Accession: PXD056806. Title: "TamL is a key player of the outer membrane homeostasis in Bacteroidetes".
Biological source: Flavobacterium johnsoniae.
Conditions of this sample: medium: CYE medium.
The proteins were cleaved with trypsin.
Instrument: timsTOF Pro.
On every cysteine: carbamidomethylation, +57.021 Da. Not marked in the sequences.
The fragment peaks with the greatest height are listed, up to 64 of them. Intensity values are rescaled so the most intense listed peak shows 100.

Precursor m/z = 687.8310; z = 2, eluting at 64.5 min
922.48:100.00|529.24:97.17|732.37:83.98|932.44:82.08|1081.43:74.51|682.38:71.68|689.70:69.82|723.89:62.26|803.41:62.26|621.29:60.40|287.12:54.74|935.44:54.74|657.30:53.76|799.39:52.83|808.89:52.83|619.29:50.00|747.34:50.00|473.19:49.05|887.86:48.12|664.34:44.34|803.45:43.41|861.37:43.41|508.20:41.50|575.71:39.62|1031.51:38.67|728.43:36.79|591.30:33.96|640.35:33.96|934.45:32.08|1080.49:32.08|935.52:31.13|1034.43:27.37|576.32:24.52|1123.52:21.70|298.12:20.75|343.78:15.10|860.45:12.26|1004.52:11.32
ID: VDEVEALWEER
Posterior probability: 99%
Alternatives: none
Formula: C60H91N15O22
Bonds covered: 5 of 10
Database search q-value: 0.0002
Protein: Transporter, CPA2 family (SAMN05444388_102598, A0A1M6WLL9)
Protein's organism: Flavobacterium johnsoniae
Stretches of unproven order: V1-E3, W8-R11
What each peak is: 619.29 [y4]; 732.37 [y5]; 803.41 [y6]; 932.44 [y7]; 1031.51 [y8]